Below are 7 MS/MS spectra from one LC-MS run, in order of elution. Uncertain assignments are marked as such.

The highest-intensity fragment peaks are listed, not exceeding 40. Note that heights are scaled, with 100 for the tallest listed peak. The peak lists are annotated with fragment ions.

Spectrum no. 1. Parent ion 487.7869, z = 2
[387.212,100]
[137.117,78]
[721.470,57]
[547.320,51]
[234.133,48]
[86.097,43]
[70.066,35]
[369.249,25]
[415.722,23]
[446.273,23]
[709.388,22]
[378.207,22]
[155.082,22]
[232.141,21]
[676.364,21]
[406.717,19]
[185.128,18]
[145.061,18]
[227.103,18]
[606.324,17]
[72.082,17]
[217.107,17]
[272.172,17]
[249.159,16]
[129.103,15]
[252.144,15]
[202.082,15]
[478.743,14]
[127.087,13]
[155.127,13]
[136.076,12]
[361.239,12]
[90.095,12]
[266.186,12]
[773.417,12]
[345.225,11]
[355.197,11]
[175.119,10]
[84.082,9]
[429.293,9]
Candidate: unknown

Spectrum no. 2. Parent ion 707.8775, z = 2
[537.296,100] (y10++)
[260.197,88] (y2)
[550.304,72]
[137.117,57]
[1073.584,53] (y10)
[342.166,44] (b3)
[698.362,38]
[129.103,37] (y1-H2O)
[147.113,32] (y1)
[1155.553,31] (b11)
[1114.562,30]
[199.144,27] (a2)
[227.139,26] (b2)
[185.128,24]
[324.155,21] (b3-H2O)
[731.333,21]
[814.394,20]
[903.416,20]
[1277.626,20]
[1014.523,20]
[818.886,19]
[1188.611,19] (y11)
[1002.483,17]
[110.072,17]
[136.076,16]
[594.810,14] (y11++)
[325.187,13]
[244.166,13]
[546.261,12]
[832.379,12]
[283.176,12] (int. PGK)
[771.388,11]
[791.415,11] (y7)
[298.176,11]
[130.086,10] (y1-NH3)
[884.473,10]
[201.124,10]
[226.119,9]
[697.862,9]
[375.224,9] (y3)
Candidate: [+26.0157]-VTDPGKETSVDLK, probability 0.80

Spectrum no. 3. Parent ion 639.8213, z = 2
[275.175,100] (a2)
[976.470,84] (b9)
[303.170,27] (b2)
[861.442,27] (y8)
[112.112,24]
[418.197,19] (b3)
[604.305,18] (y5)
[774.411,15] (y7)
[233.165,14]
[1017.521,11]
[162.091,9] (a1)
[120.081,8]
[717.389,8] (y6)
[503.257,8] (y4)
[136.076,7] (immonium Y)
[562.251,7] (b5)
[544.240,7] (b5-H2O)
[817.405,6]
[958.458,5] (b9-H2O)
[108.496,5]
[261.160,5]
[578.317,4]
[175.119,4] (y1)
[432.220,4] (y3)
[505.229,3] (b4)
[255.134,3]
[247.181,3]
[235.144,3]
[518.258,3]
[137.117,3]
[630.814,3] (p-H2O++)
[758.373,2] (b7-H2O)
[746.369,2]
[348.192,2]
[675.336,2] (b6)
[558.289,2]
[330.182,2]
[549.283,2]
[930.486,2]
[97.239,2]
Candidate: [+26.0157]-YLDSGLTAEQR, probability 0.70

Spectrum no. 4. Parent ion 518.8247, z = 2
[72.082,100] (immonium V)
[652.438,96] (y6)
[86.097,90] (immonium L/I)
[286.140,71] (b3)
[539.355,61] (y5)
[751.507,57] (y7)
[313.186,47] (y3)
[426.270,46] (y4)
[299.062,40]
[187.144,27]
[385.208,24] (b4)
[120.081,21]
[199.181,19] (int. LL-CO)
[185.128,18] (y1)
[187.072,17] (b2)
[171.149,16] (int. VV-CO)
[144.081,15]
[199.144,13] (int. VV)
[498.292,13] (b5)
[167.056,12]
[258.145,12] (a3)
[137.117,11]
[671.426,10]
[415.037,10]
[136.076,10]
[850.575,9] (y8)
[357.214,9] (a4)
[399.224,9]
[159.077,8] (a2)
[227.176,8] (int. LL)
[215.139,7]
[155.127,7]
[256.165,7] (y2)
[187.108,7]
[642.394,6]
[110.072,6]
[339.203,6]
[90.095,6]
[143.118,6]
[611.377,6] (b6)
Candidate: ADVVLLLGAR[+10.0083], probability 0.99
Modifications: a heavy SILAC label on R10; Calculated mass: 1035.6316 Da; Share of listed intensity explained: 78%; Bond coverage: 8 of 9

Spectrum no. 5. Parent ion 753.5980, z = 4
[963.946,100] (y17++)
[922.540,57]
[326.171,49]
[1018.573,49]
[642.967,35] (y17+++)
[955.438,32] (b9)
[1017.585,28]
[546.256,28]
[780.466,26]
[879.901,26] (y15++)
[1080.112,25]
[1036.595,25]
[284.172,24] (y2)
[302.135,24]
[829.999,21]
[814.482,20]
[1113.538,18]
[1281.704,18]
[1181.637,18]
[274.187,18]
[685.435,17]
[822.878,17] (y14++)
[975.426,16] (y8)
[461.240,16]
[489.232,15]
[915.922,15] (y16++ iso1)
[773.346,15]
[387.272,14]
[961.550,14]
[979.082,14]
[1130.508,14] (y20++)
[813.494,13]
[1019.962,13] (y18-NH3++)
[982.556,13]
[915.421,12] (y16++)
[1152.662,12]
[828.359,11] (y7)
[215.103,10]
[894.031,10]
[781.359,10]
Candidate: SAISNMFGFEPANSFGQHLFSNNNDHK as its M+1 isotope, probability 0.90
Modifications: none; Calculated mass: 3009.3464 Da; Share of listed intensity explained: 35%; Bond coverage: 9 of 26

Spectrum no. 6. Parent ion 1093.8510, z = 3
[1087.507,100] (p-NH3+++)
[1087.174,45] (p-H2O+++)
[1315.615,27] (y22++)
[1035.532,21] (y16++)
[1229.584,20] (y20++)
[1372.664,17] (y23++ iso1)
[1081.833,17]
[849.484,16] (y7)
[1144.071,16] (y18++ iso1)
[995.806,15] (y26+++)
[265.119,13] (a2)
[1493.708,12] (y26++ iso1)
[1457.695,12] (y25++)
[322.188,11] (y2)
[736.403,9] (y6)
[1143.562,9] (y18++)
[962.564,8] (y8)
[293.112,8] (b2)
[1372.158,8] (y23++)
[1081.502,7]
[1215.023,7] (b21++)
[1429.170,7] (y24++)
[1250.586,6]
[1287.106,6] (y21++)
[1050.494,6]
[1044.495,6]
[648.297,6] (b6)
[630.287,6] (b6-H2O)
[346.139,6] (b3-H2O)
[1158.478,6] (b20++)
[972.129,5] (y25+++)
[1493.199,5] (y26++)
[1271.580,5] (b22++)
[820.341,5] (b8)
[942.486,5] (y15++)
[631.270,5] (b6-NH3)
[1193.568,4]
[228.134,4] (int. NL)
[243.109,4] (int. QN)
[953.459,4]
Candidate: EYAGNLGDGDTDWREQEQNHILSLVDRF as its M+2 isotope, probability 0.99
Modifications: none; Calculated mass: 3276.5072 Da; Share of listed intensity explained: 90%; Bond coverage: 14 of 27

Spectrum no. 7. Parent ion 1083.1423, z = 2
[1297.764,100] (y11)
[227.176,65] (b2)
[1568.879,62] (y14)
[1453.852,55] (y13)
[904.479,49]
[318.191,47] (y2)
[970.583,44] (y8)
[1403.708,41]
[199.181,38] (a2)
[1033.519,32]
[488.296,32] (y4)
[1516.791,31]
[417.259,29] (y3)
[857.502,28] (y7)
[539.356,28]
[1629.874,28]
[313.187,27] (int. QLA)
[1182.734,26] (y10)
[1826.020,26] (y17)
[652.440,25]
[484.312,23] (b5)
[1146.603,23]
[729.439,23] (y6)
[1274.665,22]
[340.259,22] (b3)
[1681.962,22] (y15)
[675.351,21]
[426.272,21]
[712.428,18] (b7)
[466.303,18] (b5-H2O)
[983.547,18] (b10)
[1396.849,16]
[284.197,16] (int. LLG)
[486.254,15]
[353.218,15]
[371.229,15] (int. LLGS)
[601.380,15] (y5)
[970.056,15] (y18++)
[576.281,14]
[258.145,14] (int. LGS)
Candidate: LLLGSLDGVDVLLQQLAVYK[+8.0142], probability 0.99
Modifications: a heavy SILAC label on K20; Calculated mass: 2164.2599 Da; Share of listed intensity explained: 68%; Bond coverage: 14 of 19

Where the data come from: Organism(s): Drosophila melanogaster. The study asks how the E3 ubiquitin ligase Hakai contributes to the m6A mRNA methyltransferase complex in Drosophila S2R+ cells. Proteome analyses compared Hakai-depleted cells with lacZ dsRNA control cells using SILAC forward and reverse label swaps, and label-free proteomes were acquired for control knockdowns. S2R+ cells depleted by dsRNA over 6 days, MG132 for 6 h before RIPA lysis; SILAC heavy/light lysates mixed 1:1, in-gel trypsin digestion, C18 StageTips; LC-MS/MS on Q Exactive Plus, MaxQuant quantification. Digested with trypsin. Setup: Q Exactive Plus, HCD.